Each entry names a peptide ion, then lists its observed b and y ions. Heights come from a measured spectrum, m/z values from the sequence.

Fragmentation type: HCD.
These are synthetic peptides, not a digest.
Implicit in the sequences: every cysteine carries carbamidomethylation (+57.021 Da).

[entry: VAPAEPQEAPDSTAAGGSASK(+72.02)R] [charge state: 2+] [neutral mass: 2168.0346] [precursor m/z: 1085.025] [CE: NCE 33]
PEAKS
{171.113, 2} [b2] {175.119, 13} [y1] {268.166, 7} [b3]
{339.203, 6} [b4] {375.235, 4} [y2] {462.267, 5} [y3]
{468.245, 10} [b5] {533.304, 4} [y4] {620.336, 3} [y5]
{638.810, 2} [y13++] {677.358, 4} [y6] {693.357, 2} [b7]
{734.379, 22} [y7] {805.416, 13} [y8] {851.406, 15} [y17++]
{876.453, 12} [y9] {893.436, 3} [b9] {977.501, 8} [y10]
{1064.533, 37} [y11] {1179.560, 4} [y12] {1276.613, 100} [y13]
{1347.650, 33} [y14] {1476.693, 14} [y15] {1701.804, 29} [y17]

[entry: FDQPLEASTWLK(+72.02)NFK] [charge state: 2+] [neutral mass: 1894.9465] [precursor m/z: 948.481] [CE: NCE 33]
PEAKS
{147.113, 33} [y1] {263.103, 69} [b2] {294.181, 46} [y2]
{391.161, 62} [b3] {408.224, 74} [y3] {488.214, 15} [b4]
{601.298, 7} [b5] {608.340, 100} [y4] {721.424, 75} [y5]
{730.341, 5} [b6] {753.404, 6} [y12++] {801.378, 5} [b7]
{907.504, 56} [y6] {1008.551, 36} [y7] {1095.583, 83} [y8]
{1166.620, 95} [y9] {1295.663, 83} [y10] {1408.747, 32} [y11]
{1505.800, 74} [y12]

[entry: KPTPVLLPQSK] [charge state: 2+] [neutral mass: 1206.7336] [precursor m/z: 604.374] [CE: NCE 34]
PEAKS
{147.113, 36} [y1] {226.155, 48} [b2] {234.145, 32} [y2]
{327.203, 11} [b3] {362.203, 3} [y3] {441.276, 29} [y8++]
{459.256, 100} [y4] {572.340, 18} [y5] {636.408, 9} [b6]
{685.424, 23} [y6] {749.492, 37} [b7] {784.493, 8} [y7]
{881.545, 59} [y8] {974.603, 10} [b9] {982.593, 24} [y9]
{1061.635, 4} [b10] {1079.646, 28} [y10]

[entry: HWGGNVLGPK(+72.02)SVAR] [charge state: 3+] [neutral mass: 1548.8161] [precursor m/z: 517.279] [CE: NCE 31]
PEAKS
{175.119, 77} [y1] {219.598, 3} [b4++] {246.156, 14} [y2]
{276.619, 4} [b5++] {316.690, 8} [y5++] {324.146, 43} [b2]
{326.154, 14} [b6++] {365.216, 32} [y6++] {393.727, 13} [y7++]
{432.257, 44} [y4] {438.188, 15} [b4] {450.269, 2} [y8++]
{552.231, 71} [b5] {603.307, 44} [b11++] {632.373, 22} [y5]
{651.300, 100} [b6] {652.841, 1} [b12++] {729.425, 39} [y6]
{764.384, 9} [b7] {786.447, 78} [y7] {899.531, 1} [y8]
{1205.606, 3} [b11]

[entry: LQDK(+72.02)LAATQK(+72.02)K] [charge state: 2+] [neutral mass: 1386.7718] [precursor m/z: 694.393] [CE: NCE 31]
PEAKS
{147.113, 49} [y1] {242.150, 92} [b2] {347.229, 47} [y2]
{357.177, 34} [b3] {475.287, 14} [y3] {557.293, 40} [b4]
{576.335, 62} [y4] {637.851, 3} [y10++] {647.372, 55} [y5]
{670.377, 3} [b5] {718.409, 100} [y6] {741.414, 12} [b6]
{812.451, 1} [b7] {831.493, 68} [y7] {913.499, 1} [b8]
{1031.609, 22} [y8] {1146.636, 71} [y9] {1274.695, 1} [y10]

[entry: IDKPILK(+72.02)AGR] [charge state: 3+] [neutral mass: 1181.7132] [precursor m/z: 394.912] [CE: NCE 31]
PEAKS
{152.092, 1} [y3++] {175.119, 18} [y1] {229.118, 9} [b2]
{232.140, 19} [y2] {252.150, 9} [y4++] {284.179, 1} [b5++]
{303.178, 61} [y3] {308.692, 5} [y5++] {340.721, 1} [b6++]
{357.213, 3} [b3] {365.235, 1} [y6++] {413.761, 63} [y7++]
{440.779, 1} [b7++] {454.266, 6} [b4] {477.808, 27} [y8++]
{503.294, 56} [y4] {535.322, 29} [y9++] {567.350, 11} [b5]
{616.378, 40} [y5] {680.434, 6} [b6] {729.462, 14} [y6]
{826.515, 100} [y7] {880.550, 1} [b7]

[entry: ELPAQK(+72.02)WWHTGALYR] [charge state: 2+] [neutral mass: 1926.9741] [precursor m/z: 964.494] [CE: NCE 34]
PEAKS
{175.119, 34} [y1] {243.134, 15} [b2] {338.182, 10} [y2]
{340.187, 5} [b3] {451.266, 6} [y3] {522.303, 5} [y4]
{579.325, 28} [y5] {680.373, 49} [y6] {695.357, 6} [y10++]
{739.398, 4} [b6] {794.905, 10} [y12++] {817.432, 88} [y7]
{843.431, 77} [y13++] {899.973, 4} [y14++] {925.478, 5} [b7]
{1003.511, 100} [y8] {1189.590, 94} [y9] {1349.664, 4} [b10]
{1389.706, 52} [y10] {1517.765, 14} [y11] {1588.802, 14} [y12]
{1685.855, 25} [y13]

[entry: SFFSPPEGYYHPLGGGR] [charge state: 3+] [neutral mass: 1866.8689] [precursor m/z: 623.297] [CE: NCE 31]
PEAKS
{175.119, 79} [y1] {232.140, 3} [y2] {235.108, 66} [b2]
{278.664, 27} [y6++] {289.162, 1} [y3] {346.183, 14} [y4]
{382.176, 13} [b3] {428.725, 9} [y8++] {459.267, 13} [y5]
{538.767, 11} [y10++] {556.320, 53} [y6] {603.289, 10} [y11++]
{651.815, 36} [y12++] {663.314, 2} [b6] {693.379, 12} [y7]
{700.341, 100} [y13++] {743.857, 8} [y14++] {790.364, 2} [b14++]
{817.392, 4} [y15++] {856.442, 14} [y8] {1019.506, 3} [y9]
{1076.527, 12} [y10] {1205.570, 4} [y11] {1302.623, 15} [y12]
{1399.675, 1} [y13]

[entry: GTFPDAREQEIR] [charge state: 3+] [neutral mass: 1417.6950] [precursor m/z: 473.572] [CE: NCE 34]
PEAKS
{159.076, 8} [b2] {175.119, 29} [y1] {288.203, 31} [y2]
{417.246, 1} [y3] {451.246, 100} [y7++] {508.760, 29} [y8++]
{545.304, 4} [y4] {557.286, 65} [y9++] {630.820, 20} [y10++]
{674.347, 6} [y5] {745.363, 2} [b7]

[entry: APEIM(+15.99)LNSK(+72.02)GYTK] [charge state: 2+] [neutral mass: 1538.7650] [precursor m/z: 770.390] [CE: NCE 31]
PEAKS
{147.113, 22} [y1] {169.097, 66} [b2] {248.160, 35} [y2]
{298.140, 100} [b3] {378.200, 1} [y6++] {411.224, 32} [y3]
{468.245, 31} [y4] {491.764, 1} [y8++] {558.259, 15} [b5]
{565.282, 8} [y9++] {621.824, 7} [y10++] {668.361, 14} [y5]
{671.343, 6} [b6] {686.345, 1} [y11++] {697.337, 1} [b12++]
{734.871, 53} [y12++] {755.393, 32} [y6] {785.386, 3} [b7]
{869.436, 46} [y7] {872.418, 2} [b8] {982.520, 49} [y8]
{1072.534, 1} [b9] {1129.556, 52} [y9] {1242.640, 28} [y10]
{1292.619, 1} [b11] {1371.682, 13} [y11] {1393.667, 1} [b12]
{1468.735, 1} [y12]